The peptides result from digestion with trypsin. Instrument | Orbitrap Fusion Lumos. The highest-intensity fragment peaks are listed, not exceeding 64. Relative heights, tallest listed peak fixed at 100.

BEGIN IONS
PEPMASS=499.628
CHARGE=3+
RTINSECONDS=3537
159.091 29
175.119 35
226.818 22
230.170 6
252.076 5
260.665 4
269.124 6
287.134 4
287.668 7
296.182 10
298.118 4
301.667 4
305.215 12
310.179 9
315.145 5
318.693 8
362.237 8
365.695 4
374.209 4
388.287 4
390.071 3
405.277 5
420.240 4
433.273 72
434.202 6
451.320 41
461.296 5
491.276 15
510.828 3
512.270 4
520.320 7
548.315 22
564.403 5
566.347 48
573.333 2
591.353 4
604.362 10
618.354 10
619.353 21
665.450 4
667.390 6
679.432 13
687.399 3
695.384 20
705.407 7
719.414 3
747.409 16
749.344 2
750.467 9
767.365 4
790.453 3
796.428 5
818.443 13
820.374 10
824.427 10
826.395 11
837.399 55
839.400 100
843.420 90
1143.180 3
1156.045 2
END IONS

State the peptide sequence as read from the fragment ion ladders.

Precursor m/z 499.628 at 3+ works out to 1495.862 Da neutral mass.

Reading the y ions from the C-terminus, with water plus a proton (19.018) as the start:
y1 451.320: +432.302 = K(+304.21)
y2 566.347: +115.027 = D
y3 679.432: +113.085 = L/I
y4 750.467: +71.035 = A
Taking the last y ion from MH+ leaves 746.40 = residues not identified by this step

Series: b; read from: N-terminus; start: a proton (1.007):
b1 433.273: +432.266 = Q with the terminal +304.21
b2 619.353: +186.080 = W
b3 747.409: +128.056 = Q
b4 818.443: +71.034 = A
Last b ion to whole peptide (MH+, less water): 660.42 = residues not identified by this step

Peptide matched to the spectrum: (+304.21)-QWQAIDK(+304.21), computed mass 1495.864 Da. The steps do not tell L from I, so the letters chosen there are not shown by the ladders.

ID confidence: near certain
Assignments: 451.32 [y1 +K(+304.21)], 566.35 [y2 +D], 679.43 [y3 +I], 750.47 [y4 +A], 433.27 [b1 +(+304.21)-Q], 619.35 [b2 +W], 747.41 [b3 +Q], 818.44 [b4 +A], 405.28 [a1], 591.35 [a2], 719.41 [a3], 790.45 [a4], 159.09 [imm. W], 305.22 [cleaved tag]